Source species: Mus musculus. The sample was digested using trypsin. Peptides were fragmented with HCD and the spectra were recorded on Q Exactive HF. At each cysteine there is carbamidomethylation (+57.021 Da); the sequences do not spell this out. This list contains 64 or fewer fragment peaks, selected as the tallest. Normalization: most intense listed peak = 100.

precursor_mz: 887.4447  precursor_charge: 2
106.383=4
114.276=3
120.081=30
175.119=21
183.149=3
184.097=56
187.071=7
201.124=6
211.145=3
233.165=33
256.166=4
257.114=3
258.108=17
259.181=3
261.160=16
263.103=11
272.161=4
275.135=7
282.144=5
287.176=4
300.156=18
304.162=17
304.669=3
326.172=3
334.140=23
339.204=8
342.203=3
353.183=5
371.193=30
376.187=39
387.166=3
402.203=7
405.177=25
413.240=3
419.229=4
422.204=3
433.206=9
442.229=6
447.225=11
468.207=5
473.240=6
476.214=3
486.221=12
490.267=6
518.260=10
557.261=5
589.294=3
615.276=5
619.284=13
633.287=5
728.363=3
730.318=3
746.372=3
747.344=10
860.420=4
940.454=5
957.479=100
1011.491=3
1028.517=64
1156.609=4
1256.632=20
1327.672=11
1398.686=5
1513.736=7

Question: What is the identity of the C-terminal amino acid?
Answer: Arginine (R).

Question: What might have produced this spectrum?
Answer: IFDAAK(+100.02)APIQWEER
Certainty: 99%

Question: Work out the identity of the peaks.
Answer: 957.479 = y7, 1028.517 = y8, 376.187 = b3, 233.165 = a2, 120.081 = immonium F, 371.193 = int. AAK(+100.02), 405.177 = int. FDAA, 334.140 = int. FDA, 175.119 = y1, 1256.632 = y9, 300.156 = int. AK(+100.02), 258.108 = int. DAA, 304.162 = y2, 261.160 = b2, 619.284 = y4, 486.221 = int. DAAK(+100.02), 1327.672 = y10, 447.225 = b4, 263.103 = int. FD, 747.344 = y5, 518.260 = b5, 433.206 = y3, 339.204 = int. PIQ, 187.071 = int. DA, 1513.736 = y12, 442.229 = int. AAK(+100.02)A, 490.267 = a5, 940.454 = y7-NH3, 419.229 = a4, 272.161 = int. AK(+100.02)-CO, 860.420 = y6, 183.149 = int. PI-CO, 1011.491 = y8-NH3, 746.372 = b6, 730.318 = y5-NH3, 211.145 = int. PI, 728.363 = b6-H2O

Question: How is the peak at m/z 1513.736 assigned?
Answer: At m/z 1513.736: y12, corresponding to the last 12 residues (DAAKAPIQWEER), charge 1+.

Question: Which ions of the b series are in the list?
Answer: b2, b3, b4, b5 and b6.

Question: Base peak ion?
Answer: The ion y7 gives the peak at m/z 957.479; it corresponds to the last 7 residues (PIQWEER), charge 1+.